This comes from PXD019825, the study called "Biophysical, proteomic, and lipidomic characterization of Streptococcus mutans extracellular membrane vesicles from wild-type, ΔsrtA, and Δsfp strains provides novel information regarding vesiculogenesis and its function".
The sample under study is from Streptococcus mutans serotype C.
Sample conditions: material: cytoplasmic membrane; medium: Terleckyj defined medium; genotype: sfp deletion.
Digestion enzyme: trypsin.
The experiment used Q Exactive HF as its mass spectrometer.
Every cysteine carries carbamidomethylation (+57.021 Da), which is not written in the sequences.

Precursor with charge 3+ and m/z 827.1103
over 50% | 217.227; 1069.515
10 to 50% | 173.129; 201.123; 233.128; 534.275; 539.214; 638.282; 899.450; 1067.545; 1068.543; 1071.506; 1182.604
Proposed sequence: SLVKNNNEVSVILPYYDVVDAK
Certainty: low, 60%
Labelled peaks:
173.13: a(2)+
201.12: b(2)+
534.28: b(10)-H2O++
539.21: internal PYYD
638.28: internal PYYDV
899.45: b(8)+
1067.55: b(10)-H2O+
1068.54: b(10)-NH3+
1069.52: y(9)+
1182.60: y(10)+